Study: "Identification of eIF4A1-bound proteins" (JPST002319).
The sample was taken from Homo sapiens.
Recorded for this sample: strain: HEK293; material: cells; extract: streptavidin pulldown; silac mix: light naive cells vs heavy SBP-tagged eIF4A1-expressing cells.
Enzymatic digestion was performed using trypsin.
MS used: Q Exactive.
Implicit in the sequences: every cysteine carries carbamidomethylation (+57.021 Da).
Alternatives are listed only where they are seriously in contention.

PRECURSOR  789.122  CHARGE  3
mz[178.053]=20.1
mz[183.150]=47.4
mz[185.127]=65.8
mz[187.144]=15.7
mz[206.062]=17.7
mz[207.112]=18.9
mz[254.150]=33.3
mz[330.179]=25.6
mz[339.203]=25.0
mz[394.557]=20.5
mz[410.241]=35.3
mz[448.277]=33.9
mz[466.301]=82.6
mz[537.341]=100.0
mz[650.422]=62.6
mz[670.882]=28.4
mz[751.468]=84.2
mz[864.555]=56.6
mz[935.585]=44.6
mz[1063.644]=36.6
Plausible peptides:
1) ALSFLGFSAPTPIQALTLAPAIR[Label:13C(6)15N(4)] | 0.90
Modifications: a heavy SILAC label on R23
Calculated mass: 2364.3445 Da
Backbone bonds with an ion: 8 of 22
Protein match: ATP-dependent RNA helicase DDX24 (DDX24, Q9GZR7)
Protein positions: 206-228
Species: Homo sapiens
Precursor neutral mass: 2364.344 Da
Residues the ladder does not order: A1-L2, S3-I13, P20-R23
Peak assignments: y5+ 537.341, y7+ 751.468, y4+ 466.301, b2+ 185.127, y6+ 650.422, y8+ 864.555, y9+ 935.585, y10+ 1063.644, PIQA internal 410.241, b3-H2O+ 254.150, PIQ internal 339.203